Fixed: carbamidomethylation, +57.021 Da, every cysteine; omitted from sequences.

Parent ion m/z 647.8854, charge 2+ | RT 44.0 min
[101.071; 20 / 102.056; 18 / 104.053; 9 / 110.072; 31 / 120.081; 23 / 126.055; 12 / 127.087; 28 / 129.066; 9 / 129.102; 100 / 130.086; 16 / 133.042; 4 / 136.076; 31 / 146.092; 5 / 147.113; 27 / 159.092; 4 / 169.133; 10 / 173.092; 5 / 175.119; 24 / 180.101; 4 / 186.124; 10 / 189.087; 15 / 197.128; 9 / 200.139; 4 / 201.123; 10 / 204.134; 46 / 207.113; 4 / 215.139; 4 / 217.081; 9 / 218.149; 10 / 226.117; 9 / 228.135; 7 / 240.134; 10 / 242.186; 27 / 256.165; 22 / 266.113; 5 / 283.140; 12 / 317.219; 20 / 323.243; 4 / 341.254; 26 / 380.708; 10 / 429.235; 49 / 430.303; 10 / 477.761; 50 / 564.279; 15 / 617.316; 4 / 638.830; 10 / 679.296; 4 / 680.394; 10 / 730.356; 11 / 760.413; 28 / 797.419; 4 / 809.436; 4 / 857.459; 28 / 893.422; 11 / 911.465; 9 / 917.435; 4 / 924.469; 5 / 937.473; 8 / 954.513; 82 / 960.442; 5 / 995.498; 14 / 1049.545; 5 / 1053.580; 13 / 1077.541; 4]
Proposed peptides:
1. LKVPPPVNQFR, 99%
Modified residues: none
Error: +0.4 ppm
Intensity explained: 37%
Bond coverage: 5 of 10
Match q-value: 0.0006
From protein: 60S ribosomal protein L7a (DPMN_156138, A0A9D4J7A4)
Location: 74-84
Protein's organism: Dreissena polymorpha
Measured neutral mass: 1293.756 Da
Order not fixed by the main ion series: L1-K2, P6-F10
Labelled peaks: 954.51 = y8, 477.76 = y8²⁺, 429.24 = y7²⁺, 857.46 = y7, 760.41 = y6, 242.19 = b2, 341.25 = b3, 175.12 = y1, 120.08 = imm(F), 101.07 = imm(Q), 1053.58 = y9, 380.71 = y6²⁺, 323.24 = b3-H2O

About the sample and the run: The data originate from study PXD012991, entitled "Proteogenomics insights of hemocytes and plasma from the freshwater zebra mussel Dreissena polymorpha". The biological source of the sample is Dreissena polymorpha. The sample was digested using trypsin. For these measurements the instrument was Q Exactive.